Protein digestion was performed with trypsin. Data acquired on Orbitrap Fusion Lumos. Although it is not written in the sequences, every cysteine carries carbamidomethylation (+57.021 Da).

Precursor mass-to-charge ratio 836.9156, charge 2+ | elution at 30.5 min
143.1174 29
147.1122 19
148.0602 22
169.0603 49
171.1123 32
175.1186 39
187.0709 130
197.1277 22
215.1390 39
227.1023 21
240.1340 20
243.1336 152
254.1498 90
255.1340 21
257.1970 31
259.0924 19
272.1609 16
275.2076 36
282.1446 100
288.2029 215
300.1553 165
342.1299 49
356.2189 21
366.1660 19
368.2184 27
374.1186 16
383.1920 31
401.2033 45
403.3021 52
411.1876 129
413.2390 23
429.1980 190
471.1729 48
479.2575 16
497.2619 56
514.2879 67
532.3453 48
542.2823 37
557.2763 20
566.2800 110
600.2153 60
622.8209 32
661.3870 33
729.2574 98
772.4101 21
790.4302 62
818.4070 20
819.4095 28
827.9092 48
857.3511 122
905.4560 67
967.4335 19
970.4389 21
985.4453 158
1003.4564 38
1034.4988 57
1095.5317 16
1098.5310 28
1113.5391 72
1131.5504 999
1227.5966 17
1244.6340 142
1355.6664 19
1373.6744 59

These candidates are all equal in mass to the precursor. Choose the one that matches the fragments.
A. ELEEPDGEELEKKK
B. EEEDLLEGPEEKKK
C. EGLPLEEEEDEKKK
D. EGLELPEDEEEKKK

D, sequence EGLELPEDEEEKKK. Matched b and y ion counts: 6 for A, 7 for B, 10 for C and 17 for D.

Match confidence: very high
Explained peaks: int. GL-CO at 143.12 | y(1) at 147.11 | b(2)-H2O at 169.06 | int. GL at 171.11 | b(2) at 187.07 | int. LE-CO at 215.14 | int. PE at 227.10 | int. LE at 243.13 | y(2)-H2O at 257.20 | int. EE at 259.09 | a(3) at 272.16 | y(2) at 275.21 | b(3)-H2O at 282.14 | b(3) at 300.16 | int. PED at 342.13 | int. LEL at 356.22 | int. EDE at 374.12 | a(4) at 401.20 | y(3) at 403.30 | b(4)-H2O at 411.19 | int. GLEL at 413.24 | b(4) at 429.20 | int. PEDE at 471.17 | a(5) at 514.29 | y(4) at 532.35 | b(5) at 542.28 | y(9)-H2O^2 at 557.28 | y(9)^2 at 566.28 | int. PEDEE at 600.22 | y(10)^2 at 622.82 | y(5) at 661.39 | int. PEDEEE at 729.26 | y(6) at 790.43 | precursor-H2O^2 at 827.91 | y(7) at 905.46 | y(8) at 1034.50 | y(9)-H2O at 1113.54 | y(9) at 1131.55 | y(10) at 1244.63 | y(11)-H2O at 1355.67 | y(11) at 1373.67